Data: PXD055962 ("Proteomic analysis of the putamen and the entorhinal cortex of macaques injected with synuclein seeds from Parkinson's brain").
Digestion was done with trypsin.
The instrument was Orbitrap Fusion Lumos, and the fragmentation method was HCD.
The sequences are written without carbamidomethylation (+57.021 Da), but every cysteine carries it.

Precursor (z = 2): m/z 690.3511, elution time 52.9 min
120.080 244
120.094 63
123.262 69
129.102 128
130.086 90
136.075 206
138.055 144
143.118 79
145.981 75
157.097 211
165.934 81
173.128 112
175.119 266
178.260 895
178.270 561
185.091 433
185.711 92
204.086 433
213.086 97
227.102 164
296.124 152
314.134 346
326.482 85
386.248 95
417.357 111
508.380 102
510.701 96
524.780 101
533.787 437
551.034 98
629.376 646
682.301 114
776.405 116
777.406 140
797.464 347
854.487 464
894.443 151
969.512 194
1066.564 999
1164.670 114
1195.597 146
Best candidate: SPEPDGPAPPFLR
Certainty: secure
Also possible: none found
Modifications: none | Formula: C63H94N16O19 | Cleavages seen: 7 of 12 | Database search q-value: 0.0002 | Precursor neutral mass: 1378.688 Da | Order taken from the database: S1-P2, P7-A8, P9-L12
Ions assigned:
1066.564: y10+
629.376: y5+
854.487: y8+
533.787: y10++
185.091: b2+
797.464: y7+
314.134: b3+
175.119: y1+
120.080: imm F
157.097: a2+
969.512: y9+
227.102: int. PE
296.124: b3-H2O+
1195.597: y11+
524.780: y10-H2O++
213.086: int. PD